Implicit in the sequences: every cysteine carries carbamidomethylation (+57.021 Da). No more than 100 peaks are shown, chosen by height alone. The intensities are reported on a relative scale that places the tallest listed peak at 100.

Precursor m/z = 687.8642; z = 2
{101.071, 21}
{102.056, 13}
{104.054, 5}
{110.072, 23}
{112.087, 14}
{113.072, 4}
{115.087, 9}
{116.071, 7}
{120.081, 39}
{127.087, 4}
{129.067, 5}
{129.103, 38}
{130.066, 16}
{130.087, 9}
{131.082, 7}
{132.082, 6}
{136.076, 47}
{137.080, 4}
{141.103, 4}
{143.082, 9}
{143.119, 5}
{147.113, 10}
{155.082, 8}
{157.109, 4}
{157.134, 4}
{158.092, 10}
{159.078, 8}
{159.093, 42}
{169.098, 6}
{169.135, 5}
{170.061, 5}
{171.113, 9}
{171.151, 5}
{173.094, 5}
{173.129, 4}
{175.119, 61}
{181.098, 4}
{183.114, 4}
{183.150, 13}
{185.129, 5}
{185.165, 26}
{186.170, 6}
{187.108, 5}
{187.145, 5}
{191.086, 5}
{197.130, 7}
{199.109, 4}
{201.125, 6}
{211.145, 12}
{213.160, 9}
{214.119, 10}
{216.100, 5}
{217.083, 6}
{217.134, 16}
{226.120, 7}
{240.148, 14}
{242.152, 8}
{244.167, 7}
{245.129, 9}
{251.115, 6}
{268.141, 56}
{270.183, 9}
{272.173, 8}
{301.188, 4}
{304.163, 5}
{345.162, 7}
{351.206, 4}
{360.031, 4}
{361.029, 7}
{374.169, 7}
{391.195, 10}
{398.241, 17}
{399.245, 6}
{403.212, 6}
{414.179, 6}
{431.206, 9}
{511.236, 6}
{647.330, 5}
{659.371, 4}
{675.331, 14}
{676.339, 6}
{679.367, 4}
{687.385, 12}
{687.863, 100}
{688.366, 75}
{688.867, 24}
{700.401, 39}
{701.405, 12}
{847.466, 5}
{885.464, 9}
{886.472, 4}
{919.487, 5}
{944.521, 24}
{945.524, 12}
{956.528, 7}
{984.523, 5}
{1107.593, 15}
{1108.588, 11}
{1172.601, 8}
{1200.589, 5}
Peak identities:
101.07: Q immonium
102.06: E immonium
112.09: R-17 immonium
120.08: F immonium
136.08: Y immonium
137.08: Y immonium 13C
157.11: y1-18
158.09: y1-17
175.12: y1
240.15: a2
251.12: b2-17
268.14: b2
304.16: y2
374.17: y3-17
391.20: y3
403.21: a3
414.18: b3-17
431.21: b3
511.24: b4-17
647.33: a5
675.33: b5
676.34: b5 13C
687.86: p^2
688.37: p^2 13C
688.87: p^2 13C2
700.40: y6
701.41: y6 13C
847.47: y7
885.46: b7
886.47: b7 13C
944.52: y8
945.52: y8 13C
984.52: b8
1107.59: y9
1108.59: y9 13C
Peptide call: (-17.03)-QRYPFPLVSER
Match confidence: firm
Precursor error: +3.4 ppm
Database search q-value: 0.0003
Source protein: gamma-glutamyl-gamma-aminobutyrate hydrolase (NITMOv2_0185, A0A0K2G6R9)
Location: 83-93
Organism: Nitrospira moscoviensis
Neutral mass: 1373.714 Da
Stretches of unproven order: Q1-R2, P6-L7

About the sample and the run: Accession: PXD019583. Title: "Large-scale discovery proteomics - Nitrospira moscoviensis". Species: Nitrospira moscoviensis. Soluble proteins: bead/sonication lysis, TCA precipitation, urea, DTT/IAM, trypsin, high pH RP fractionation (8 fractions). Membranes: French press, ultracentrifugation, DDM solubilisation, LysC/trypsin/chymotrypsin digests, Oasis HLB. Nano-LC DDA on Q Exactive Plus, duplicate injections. Conditions of this sample: strain: M-1; genome: NZ_CP011801.1; material: cells; medium: NOB mineral salts medium with nitrite; setting: membrane bioreactor, steady state; extract: membrane protein fraction (DDM solubilised). Protein digestion was performed with trypsin.